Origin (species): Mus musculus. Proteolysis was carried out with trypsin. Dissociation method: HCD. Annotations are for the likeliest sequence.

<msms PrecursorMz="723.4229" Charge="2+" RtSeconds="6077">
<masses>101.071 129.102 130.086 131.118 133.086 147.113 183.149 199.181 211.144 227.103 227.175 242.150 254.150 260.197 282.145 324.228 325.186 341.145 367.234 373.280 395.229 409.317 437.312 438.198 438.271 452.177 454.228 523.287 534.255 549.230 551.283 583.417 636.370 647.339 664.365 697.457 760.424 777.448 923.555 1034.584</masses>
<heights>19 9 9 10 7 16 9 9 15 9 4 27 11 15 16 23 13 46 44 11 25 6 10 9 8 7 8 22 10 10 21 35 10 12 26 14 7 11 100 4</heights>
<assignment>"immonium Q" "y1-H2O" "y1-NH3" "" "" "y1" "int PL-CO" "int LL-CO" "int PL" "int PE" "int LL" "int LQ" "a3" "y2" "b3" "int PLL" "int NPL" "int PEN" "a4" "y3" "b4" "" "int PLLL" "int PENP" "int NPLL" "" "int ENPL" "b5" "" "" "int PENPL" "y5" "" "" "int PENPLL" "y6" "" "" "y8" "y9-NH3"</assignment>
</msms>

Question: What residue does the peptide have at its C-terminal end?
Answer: K, lysine.

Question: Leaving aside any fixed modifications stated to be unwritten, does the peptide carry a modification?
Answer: Yes - cyclisation to pyroglutamate on the N-terminus.

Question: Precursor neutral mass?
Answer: The m/z less the proton mass (1.00728), all multiplied by 2, is 1444.831 Da.

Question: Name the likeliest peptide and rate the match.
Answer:
1. (-17.03)-QGLLQPENPLLLK - almost certain, 99%

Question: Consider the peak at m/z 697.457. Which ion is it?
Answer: m/z 697.457 is due to y6, that is, the last 6 residues (NPLLLK), charge 1+.

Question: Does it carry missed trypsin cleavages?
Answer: No.

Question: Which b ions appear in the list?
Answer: b3, b4 and b5.